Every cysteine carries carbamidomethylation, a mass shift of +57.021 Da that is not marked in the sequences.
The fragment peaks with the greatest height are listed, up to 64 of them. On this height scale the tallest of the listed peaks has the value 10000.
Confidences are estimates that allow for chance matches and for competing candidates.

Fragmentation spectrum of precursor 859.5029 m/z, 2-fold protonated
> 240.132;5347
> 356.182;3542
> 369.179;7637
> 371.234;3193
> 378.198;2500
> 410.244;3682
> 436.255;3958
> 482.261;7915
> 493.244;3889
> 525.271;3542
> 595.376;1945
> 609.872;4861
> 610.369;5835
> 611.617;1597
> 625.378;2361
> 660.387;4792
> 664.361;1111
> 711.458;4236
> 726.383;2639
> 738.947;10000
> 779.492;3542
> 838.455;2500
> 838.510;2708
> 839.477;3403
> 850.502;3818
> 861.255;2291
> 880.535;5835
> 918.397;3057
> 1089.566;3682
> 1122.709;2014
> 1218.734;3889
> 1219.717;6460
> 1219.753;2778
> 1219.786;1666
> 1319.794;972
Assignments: {"595.376": "y5", "779.492": "y7", "880.535": "y8", "1218.734": "y12", "609.872": "y12^2", "1319.794": "y13", "660.387": "y13^2", "838.455": "b9", "482.261": "b5-H2O", "850.502": "precursor-H2O^2", "610.369": "y12^2 13C"}
Peptide call: IEGVTPGALTALLAHVR
Certainty: 0.90
Other contenders: none in contention
Modifications: none | Formula: C77H132N22O22 | Calculated monoisotopic mass: 1716.9887 Da | Error: +1.5 ppm | Share of listed intensity explained: 34% | Protein's organism: Caulobacter vibrioides | Observed mass: 1716.991 Da

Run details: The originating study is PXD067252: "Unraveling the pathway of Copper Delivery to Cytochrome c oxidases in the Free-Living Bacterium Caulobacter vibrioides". Organism of origin: Caulobacter vibrioides NA1000. Sample details: strain: NA1000; material: whole cells. Digestion: trypsin. Mass spectrometer: timsTOF Pro.